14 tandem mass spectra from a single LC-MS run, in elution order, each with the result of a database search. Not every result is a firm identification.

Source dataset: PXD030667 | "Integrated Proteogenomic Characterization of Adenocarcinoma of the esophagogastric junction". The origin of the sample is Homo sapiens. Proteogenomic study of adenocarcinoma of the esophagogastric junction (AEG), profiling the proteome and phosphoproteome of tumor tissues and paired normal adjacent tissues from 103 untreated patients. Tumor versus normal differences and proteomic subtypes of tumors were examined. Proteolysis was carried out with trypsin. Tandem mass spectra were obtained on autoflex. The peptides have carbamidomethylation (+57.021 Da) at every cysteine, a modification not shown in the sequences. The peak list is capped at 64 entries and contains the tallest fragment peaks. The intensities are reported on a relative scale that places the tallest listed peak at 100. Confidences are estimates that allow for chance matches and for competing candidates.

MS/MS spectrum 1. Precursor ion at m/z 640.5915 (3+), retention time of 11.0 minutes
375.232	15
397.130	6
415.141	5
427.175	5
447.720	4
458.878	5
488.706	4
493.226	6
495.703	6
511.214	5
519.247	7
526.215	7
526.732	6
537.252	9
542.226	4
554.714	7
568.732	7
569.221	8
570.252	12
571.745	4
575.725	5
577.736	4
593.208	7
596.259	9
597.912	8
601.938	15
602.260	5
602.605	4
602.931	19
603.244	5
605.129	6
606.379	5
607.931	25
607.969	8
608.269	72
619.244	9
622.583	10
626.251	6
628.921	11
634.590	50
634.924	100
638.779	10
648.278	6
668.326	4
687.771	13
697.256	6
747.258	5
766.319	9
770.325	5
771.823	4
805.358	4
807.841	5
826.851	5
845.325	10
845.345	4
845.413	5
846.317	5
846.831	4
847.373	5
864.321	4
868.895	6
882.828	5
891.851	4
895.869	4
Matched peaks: 375.232: y(3) +LSR, 542.226: y(4) +S(+79.97), 766.319: y(6) +SH, 427.175: y(7)++ +S, 495.703: y(8)++ +H, 575.725: y(9)++ +C, 619.244: y(10)++ +S, 687.771: y(11)++ +H, 845.345: y(14)++ +DSI, 895.869: y(15)++ +T, 770.325: b(7), 577.736: b(10)++ +CHS, 526.732: y(9)-H3PO4++, 570.252: y(10)-H3PO4++, 638.779: y(11)-H3PO4++, 415.141: b(4)-H2O, 568.732: b(10)-H2O++, 864.321: b(15)-H2O++, 607.931: precursor-H3PO4+++, 634.590: precursor-H2O+++, 634.924: precursor-NH3+++
Peptide matches:
  ETDSIHSCHSSHS(+79.97)LSR, probability 50%
  ETDSIHSCHSS(+79.97)HSLSR, probability 40%

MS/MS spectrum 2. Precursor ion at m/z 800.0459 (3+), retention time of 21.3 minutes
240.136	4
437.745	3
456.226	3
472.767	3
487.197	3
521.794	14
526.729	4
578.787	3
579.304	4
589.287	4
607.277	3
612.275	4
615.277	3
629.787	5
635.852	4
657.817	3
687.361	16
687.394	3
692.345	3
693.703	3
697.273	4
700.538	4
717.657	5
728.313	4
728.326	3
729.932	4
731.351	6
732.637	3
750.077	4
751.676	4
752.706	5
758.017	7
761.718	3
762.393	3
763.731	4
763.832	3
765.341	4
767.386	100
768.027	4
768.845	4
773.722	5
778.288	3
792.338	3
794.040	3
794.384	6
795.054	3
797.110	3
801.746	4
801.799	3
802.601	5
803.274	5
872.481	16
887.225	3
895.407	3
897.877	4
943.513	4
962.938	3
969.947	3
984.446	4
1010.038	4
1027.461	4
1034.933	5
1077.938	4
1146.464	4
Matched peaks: 687.361: y(6), 872.481: y(8) +GK, 943.513: y(9) +A, 521.794: y(10)++ +V, 579.304: y(11)++ +D, 635.852: y(12)++ +I, 731.351: b(6), 728.313: b(12)++, 763.832: b(13)++ +A, 792.338: b(14)++ +G, 240.136: b(2)-H2O, 629.787: b(11)-H3PO4++, 767.386: precursor-H3PO4+++, 794.040: precursor-H2O+++
Peptide matches:
  KESKEEETS(+79.97)IDVAGKPNEVTK, probability 65%
  KESKEEET(+79.97)SIDVAGKPNEVTK, probability 20%

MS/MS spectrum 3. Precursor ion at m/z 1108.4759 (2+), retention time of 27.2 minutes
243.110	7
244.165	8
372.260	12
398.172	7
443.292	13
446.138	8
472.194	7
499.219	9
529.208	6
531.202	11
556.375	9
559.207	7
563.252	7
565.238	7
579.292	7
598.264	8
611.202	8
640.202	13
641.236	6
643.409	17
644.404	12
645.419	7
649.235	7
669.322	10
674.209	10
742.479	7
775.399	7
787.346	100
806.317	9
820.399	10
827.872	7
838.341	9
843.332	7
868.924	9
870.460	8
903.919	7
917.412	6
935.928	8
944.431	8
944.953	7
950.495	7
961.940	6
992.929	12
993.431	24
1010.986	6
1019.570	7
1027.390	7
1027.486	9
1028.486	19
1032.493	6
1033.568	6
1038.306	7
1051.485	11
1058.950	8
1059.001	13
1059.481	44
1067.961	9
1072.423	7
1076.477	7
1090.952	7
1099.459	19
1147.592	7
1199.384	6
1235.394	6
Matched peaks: 244.165: y(2) +PK, 372.260: y(3) +K, 443.292: y(4) +A, 556.375: y(5) +L, 643.409: y(6) +S, 742.479: y(7) +V, 1147.592: y(10) +EM(+15.99)E, 992.929: y(18)++, 531.202: b(6), 398.172: b(5)-H2O, 1059.481: precursor-H3PO4++, 1076.477: precursor-CH4SO++, 1099.459: precursor-H2O++, 993.431: y(18)++ isotope
Peptide matches:
  SGSPSDNS(+79.97)GAEEM(+15.99)EVSLAKPK, probability 80%
  SGSPS(+79.97)DNSGAEEM(+15.99)EVSLAKPK, probability 10%

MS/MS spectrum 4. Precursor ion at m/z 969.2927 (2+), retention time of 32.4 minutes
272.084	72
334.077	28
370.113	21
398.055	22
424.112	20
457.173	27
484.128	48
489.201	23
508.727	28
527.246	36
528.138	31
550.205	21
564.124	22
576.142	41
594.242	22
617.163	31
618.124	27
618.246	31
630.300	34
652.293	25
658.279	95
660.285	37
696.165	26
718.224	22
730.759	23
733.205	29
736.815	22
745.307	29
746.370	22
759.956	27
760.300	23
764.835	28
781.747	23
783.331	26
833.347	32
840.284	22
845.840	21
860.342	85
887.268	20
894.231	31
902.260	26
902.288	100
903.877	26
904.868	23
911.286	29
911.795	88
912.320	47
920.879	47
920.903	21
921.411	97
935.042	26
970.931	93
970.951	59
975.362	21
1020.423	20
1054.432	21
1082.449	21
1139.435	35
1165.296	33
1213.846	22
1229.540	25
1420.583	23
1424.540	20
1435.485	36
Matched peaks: 618.124: y(5), 527.246: b(5), 658.279: b(6) +M, 745.307: b(7) +S, 860.342: b(8) +D, 975.362: b(9) +D, 1435.485: b(13)
Peptide matches:
  SPLNDMSDDDDDDDS(+79.97)SD, probability 60%
  SPLNDMSDDDDDDDSS(+79.97)D, probability 30%

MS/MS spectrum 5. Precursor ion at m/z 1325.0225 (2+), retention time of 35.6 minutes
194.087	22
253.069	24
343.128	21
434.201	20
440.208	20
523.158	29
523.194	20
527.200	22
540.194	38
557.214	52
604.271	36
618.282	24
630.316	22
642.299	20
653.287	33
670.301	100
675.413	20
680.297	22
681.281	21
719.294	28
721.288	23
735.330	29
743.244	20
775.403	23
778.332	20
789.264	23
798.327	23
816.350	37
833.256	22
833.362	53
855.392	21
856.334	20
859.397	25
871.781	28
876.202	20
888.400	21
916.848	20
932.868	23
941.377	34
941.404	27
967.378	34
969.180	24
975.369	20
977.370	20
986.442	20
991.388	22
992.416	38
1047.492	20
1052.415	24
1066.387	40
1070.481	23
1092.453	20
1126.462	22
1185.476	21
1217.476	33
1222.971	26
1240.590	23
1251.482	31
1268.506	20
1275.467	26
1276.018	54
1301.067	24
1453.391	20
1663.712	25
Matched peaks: 789.264: y(7), 975.369: y(9) +VS, 1217.476: y(22)++, 557.214: b(5), 670.301: b(6) +I, 833.362: b(7) +Y, 604.271: y(6)-H3PO4, 778.332: y(8)-H3PO4, 992.416: y(10)-H3PO4, 941.377: y(18)-H3PO4++, 540.194: b(5)-NH3, 1276.018: precursor-H3PO4++
Peptide matches:
  TNPEDIYPSNPTDDDVSSGSSS(+79.97)ER, probability 45%
  TNPEDIYPSNPTDDDVSSGSS(+79.97)SER, probability 20%
  TNPEDIYPSNPTDDDVSSGS(+79.97)SSER, probability 20%

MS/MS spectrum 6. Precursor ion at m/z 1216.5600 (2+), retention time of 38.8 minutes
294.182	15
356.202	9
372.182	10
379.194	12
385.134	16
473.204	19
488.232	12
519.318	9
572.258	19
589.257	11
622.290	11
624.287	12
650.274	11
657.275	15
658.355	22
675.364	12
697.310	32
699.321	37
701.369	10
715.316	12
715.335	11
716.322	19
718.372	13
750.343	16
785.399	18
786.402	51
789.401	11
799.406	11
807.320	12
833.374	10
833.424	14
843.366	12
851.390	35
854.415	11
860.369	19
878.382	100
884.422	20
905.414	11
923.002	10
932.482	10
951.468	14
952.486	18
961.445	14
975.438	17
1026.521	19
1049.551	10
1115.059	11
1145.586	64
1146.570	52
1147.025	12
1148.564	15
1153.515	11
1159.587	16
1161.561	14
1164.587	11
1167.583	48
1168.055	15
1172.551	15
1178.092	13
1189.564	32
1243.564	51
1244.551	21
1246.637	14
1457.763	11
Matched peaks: 488.232: y(4), 785.399: y(7) +PTV, 1243.564: y(11), 622.290: y(11)++, 715.316: b(6), 878.382: b(7) +Y, 975.438: b(8) +P, 1189.564: b(10) +LT, 854.415: y(8)-H3PO4, 951.468: y(9)-H3PO4, 1145.586: y(11)-H3PO4, 1246.637: y(12)-H3PO4, 697.310: b(6)-H2O, 860.369: b(7)-H2O, 1172.551: b(10)-NH3, 1167.583: precursor-H3PO4++
Peptide matches:
  EVQDKDYPLTPPPS(+79.97)PTVDEPK, probability 90%
Calculated monoisotopic mass: 2431.1196 Da | Backbone bonds with an ion: 6 of 20

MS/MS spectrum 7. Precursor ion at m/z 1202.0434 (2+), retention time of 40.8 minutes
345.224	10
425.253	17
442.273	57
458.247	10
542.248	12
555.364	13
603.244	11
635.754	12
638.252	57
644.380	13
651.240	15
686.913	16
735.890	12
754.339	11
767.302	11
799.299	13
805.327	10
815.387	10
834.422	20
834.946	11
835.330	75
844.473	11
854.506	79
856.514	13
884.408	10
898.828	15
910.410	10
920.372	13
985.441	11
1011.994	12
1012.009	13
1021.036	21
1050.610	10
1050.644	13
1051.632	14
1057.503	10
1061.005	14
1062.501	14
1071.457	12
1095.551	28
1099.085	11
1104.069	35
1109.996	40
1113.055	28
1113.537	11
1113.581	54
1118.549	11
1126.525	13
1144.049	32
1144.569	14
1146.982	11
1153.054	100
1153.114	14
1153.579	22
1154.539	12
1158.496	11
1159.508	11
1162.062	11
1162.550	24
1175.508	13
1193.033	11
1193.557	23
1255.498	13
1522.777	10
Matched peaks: 345.224: y(3) +GLR, 442.273: y(4) +P, 555.364: y(5) +L, 854.506: y(8) +PTT, 1050.644: y(10) +PV, 735.890: y(13)++ +PRS(+79.97), 1109.996: y(21)++, 638.252: b(7), 425.253: y(4)-NH3, 686.913: y(13)-H3PO4++, 834.422: y(16)-H3PO4++, 1061.005: y(21)-H3PO4++, 835.330: b(10)-H3PO4, 1255.498: b(13)-H3PO4, 1153.054: precursor-H3PO4++, 1193.033: precursor-H2O++, 1193.557: precursor-NH3++
Peptide matches:
  SPGGHSDGAS(+79.97)PRS(+79.97)PVPTTLPGLR, probability 90%
Calculated monoisotopic mass: 2402.0781 Da | Backbone bonds with an ion: 8 of 22

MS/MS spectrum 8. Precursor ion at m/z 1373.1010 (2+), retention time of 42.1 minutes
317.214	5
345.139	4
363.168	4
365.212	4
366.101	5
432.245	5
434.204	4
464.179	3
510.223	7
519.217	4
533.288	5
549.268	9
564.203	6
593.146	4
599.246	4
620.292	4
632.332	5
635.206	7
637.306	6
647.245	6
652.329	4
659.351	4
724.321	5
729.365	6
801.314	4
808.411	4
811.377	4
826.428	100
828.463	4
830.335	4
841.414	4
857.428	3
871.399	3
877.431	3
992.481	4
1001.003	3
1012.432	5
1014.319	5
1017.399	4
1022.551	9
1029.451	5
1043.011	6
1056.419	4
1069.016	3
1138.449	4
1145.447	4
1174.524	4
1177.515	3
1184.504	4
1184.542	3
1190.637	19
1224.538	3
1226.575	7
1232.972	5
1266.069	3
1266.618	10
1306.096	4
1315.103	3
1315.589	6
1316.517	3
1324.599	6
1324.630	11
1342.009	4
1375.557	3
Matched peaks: 317.214: y(3) +GIK, 432.245: y(4) +D, 632.332: y(6) +AE, 729.365: y(7) +P, 826.428: y(8) +P, 1022.551: y(10) +PV, 1190.637: y(12) +PA, 1001.003: y(20)++, 564.203: b(5), 1014.319: b(9), 808.411: y(8)-H2O, 857.428: y(17)-H2O++, 992.481: y(20)-NH3++, 1174.524: y(23)-H2O++, 647.245: b(6)-H3PO4, 801.314: b(8)-H3PO4, 1017.399: b(10)-H3PO4, 1145.447: b(11)-H3PO4, 345.139: int(DTQ), 635.206: int(PST(+79.97)PGD)
Peptide matches:
  T(+79.97)PTPST(+79.97)PGDTQPNTPAPVPPAEDGIK, probability 60%
  TPT(+79.97)PST(+79.97)PGDTQPNTPAPVPPAEDGIK, probability 15%
  T(+79.97)PT(+79.97)PSTPGDTQPNTPAPVPPAEDGIK, probability 5%
  T(+79.97)PTPS(+79.97)TPGDTQPNTPAPVPPAEDGIK, probability 5%

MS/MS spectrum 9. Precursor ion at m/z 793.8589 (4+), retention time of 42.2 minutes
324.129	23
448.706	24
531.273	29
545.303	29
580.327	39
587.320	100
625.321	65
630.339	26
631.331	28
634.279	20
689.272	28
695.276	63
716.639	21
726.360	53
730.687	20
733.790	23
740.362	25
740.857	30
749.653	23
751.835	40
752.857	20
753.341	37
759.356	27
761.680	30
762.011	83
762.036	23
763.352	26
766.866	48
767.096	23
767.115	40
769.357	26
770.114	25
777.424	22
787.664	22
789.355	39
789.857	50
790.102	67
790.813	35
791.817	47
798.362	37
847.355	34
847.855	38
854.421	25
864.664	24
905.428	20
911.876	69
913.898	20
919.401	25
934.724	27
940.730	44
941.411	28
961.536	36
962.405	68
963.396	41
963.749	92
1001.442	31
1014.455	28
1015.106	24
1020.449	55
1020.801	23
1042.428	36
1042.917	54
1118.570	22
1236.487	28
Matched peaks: 587.320: y(5), 790.813: y(13)++, 847.355: y(14)++ +L, 911.876: y(15)++ +E, 962.405: y(16)++ +T, 1042.428: y(17)++ +C, 695.276: y(17)+++, 963.749: y(25)+++, 1001.442: y(26)+++ +L, 1020.449: y(27)+++ +G, 961.536: b(10), 545.303: b(11)++ +Q, 625.321: b(12)++ +C, 740.362: b(14)++ +TE, 854.421: b(16)++ +LD, 798.362: y(14)-H3PO4++, 769.357: precursor-H3PO4++++, 789.355: precursor-H2O++++, 324.129: int(HGE), 847.855: y(14)++ isotope
Peptide matches:
  LGLAVIHGEAQCTELDMDDGRHS(+79.97)PPM(+15.99)VK, probability 85%
Calculated monoisotopic mass: 3171.4189 Da | Backbone bonds with an ion: 11 of 27

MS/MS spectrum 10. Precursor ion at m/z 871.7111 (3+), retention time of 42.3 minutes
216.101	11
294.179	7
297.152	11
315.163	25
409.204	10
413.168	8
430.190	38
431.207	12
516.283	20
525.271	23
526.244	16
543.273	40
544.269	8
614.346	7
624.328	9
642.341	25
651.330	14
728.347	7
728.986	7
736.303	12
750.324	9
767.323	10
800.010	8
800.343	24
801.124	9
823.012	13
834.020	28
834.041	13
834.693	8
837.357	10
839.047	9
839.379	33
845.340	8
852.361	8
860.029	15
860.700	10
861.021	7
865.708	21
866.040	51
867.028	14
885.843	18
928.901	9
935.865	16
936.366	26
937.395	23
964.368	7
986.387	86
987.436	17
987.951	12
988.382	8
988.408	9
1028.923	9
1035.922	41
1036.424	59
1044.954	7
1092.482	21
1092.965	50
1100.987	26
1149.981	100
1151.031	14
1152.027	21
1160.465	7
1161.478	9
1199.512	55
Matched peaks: 294.179: y(2) +FK, 409.204: y(3) +D, 651.330: y(5) +EI, 935.865: y(15)++, 986.387: y(16)++ +T, 1035.922: y(17)++ +V, 1149.981: y(19)++ +DL, 1199.512: y(20)++ +V, 800.010: y(20)+++, 315.163: b(3) +NTV, 430.190: b(4) +D, 543.273: b(5) +L, 642.341: b(6) +V, 1160.465: b(20)++, 937.395: y(16)-H3PO4++, 1100.987: y(19)-H3PO4++, 297.152: b(3)-H2O, 413.168: b(4)-NH3, 526.244: b(5)-NH3, 624.328: b(6)-H2O, 987.436: b(9)-NH3, 614.346: a(6), 839.047: precursor-H3PO4+++, 865.708: precursor-H2O+++, 866.040: precursor-NH3+++, 936.366: y(15)++ isotope, 1036.424: y(17)++ isotope
Peptide matches:
  NTVDLVTTCHIHS(+79.97)SSDDEIDFK, probability 45%
  NTVDLVTTCHIHSS(+79.97)SDDEIDFK, probability 30%
  NTVDLVTTCHIHSSS(+79.97)DDEIDFK, probability 15%

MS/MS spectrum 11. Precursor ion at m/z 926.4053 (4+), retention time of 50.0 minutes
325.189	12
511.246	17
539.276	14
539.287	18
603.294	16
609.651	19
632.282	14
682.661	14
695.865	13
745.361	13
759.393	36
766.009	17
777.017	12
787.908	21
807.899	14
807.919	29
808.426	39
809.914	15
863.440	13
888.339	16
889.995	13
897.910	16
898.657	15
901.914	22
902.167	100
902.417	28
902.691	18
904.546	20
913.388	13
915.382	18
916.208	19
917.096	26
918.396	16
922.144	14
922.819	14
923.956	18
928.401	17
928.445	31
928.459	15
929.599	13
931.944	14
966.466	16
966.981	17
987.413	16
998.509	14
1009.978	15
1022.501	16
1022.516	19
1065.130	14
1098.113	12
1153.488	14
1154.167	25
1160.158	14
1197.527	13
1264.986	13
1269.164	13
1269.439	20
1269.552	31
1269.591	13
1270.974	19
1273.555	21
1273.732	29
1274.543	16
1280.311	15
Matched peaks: 759.393: y(14)++, 807.919: y(15)++ +P, 682.661: y(19)+++, 863.440: y(16)-NH3++, 901.914: precursor-H3PO4++++, 922.144: precursor-NH3++++, 808.426: y(15)++ isotope
Peptide matches:
  LLS(+79.97)VHDFDFEGDSDDSTQPQGHSLHLSSVPEAR, probability 25%
  LLSVHDFDFEGDS(+79.97)DDSTQPQGHSLHLSSVPEAR, probability 10%
  LLSVHDFDFEGDSDDS(+79.97)TQPQGHSLHLSSVPEAR, probability 5%

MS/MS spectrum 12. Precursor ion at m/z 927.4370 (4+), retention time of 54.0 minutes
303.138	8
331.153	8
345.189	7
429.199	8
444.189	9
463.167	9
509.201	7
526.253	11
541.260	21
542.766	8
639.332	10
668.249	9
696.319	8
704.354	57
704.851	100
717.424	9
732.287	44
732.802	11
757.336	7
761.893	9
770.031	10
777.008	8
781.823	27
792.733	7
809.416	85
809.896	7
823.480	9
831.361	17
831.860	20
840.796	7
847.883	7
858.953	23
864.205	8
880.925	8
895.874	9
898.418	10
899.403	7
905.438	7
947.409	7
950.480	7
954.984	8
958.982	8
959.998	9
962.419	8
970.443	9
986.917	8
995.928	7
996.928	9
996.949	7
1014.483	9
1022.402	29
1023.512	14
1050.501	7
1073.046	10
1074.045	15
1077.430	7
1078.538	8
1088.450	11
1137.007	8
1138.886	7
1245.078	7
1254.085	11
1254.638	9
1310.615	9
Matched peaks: 1014.483: y(9), 1310.615: y(12) +PQA, 704.354: y(13)++ +P, 809.416: y(15)++ +PL, 858.953: y(16)++ +V, 958.982: y(18)++ +EA, 1023.512: y(19)++ +E, 1073.046: y(20)++ +V, 1022.402: b(8), 732.287: b(12)++, 781.823: b(13)++ +V, 831.361: b(14)++ +V, 895.874: b(15)++ +E, 995.928: b(17)++ +EA, 950.480: y(18)-NH3++, 986.917: b(17)-H2O++, 429.199: int(VEEA), 541.260: int(PSEQV), 831.860: b(14)++ isotope
Peptide matches:
  ERPES(+79.97)PM(+15.99)VPSEQVVEEAVPLPPQALTTSQDGHR, probability 90%
Calculated monoisotopic mass: 3705.7346 Da | Backbone bonds with an ion: 10 of 32

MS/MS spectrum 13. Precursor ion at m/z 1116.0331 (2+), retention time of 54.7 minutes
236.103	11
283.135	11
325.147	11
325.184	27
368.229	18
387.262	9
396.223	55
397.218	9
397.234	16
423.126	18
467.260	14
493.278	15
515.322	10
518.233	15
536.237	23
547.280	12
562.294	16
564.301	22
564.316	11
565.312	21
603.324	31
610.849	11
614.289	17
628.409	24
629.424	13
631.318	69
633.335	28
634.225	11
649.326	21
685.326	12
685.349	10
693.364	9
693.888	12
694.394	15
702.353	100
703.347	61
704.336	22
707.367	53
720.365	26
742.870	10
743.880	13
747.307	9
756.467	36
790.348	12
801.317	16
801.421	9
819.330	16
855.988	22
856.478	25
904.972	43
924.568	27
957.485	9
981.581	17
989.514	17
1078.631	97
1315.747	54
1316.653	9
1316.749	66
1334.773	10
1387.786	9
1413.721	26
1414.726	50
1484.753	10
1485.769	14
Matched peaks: 515.322: y(4), 628.409: y(5) +L, 756.467: y(6) +Q, 924.568: y(8) +PA, 981.581: y(9) +G, 1078.631: y(10) +P, 1316.653: y(12) +AS(+79.97), 1413.721: y(13) +P, 707.367: y(13)++, 1484.753: y(14) +A, 904.972: y(17)++ +PNL, 423.126: b(4), 634.225: b(6) +PN, 747.307: b(7) +L, 1315.747: y(13)-H3PO4, 693.888: y(14)-H3PO4++, 855.988: y(17)-H3PO4++, 325.147: b(4)-H3PO4, 536.237: b(6)-H3PO4, 649.326: b(7)-H3PO4, 720.365: b(8)-H3PO4, 801.317: b(8)-NH3, 325.184: int(PNL), 396.223: int(APNL), 493.278: int(PAPNL), 564.316: int(PAPNLA), 694.394: y(14)-H3PO4++ isotope, 1316.749: y(13)-H3PO4 isotope, 1485.769: y(14) isotope
Peptide matches:
  SS(+79.97)PAPNLAPAS(+79.97)PGPAQLQLVR, probability 60%
  S(+79.97)SPAPNLAPAS(+79.97)PGPAQLQLVR, probability 40%

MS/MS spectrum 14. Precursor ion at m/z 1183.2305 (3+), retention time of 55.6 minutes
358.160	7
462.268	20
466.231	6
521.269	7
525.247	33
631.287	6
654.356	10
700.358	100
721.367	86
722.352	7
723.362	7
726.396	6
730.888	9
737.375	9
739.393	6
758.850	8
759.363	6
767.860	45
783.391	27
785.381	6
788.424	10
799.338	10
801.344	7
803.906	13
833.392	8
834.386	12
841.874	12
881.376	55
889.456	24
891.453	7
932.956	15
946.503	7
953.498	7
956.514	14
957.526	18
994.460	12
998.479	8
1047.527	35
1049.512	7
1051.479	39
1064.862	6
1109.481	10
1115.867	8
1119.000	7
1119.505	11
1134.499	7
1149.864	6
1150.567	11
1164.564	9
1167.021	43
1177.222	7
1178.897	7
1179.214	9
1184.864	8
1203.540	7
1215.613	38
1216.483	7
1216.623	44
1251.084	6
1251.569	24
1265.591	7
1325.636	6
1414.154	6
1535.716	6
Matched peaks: 700.358: y(6), 881.376: y(7) +T(+79.97), 994.460: y(8) +L, 1051.479: y(9) +G, 1164.564: y(10) +L, 767.860: y(14)++, 1167.021: y(22)++, 1251.084: y(24)++ +PA, 1414.154: y(28)++, 525.247: b(6), 721.367: b(8) +PV, 889.456: b(10) +PA, 1047.527: b(12) +GT, 1215.613: b(14) +PA, 783.391: y(7)-H3PO4, 953.498: y(9)-H3PO4, 758.850: y(14)-H2O++, 1150.567: precursor-H3PO4+++, 1177.222: precursor-H2O+++, 462.268: int(PPAPV), 521.269: int(PPGPAT), 1216.623: b(14) isotope
Peptide matches:
  GAMPPAPVPAGTPAPPGPATMM(+15.99)PDGTLGLT(+79.97)PPTTER, probability 50%
  GAMPPAPVPAGTPAPPGPATM(+15.99)MPDGTLGLT(+79.97)PPTTER, probability 40%